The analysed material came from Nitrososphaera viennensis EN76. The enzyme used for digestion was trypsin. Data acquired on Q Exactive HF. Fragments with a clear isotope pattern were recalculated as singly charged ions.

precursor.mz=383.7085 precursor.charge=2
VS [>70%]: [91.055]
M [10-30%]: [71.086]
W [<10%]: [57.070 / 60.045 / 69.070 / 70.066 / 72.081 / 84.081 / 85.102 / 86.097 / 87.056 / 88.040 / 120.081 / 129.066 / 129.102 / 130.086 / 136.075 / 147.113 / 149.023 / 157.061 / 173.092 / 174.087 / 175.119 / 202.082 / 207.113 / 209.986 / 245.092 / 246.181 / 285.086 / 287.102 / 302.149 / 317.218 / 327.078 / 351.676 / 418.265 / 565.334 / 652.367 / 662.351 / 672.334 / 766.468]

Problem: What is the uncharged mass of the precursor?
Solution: Computed: 765.402 Da. Method: (m/z − 1.00728) × 2.

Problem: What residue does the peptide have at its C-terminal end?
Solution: Lysine, i.e. K.

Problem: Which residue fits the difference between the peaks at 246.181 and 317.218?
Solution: That is a gap of 71.037, so it matches alanine (A) (residue mass 71.037).

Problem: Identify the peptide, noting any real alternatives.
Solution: NSFTAVK
Estimated probability: 0.99

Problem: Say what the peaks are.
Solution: 60.05 = imm. S; 72.08 = imm. V; 84.08 = imm. K-NH3; 87.06 = a(1); 120.08 = imm. F; 129.10 = y(1)-H2O; 130.09 = y(1)-NH3; 147.11 = y(1); 174.09 = a(2); 202.08 = b(2); 246.18 = y(2); 317.22 = y(3); 418.27 = y(4); 565.33 = y(5); 652.37 = y(6)

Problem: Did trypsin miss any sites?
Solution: No missed sites.

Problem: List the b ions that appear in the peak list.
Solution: b2.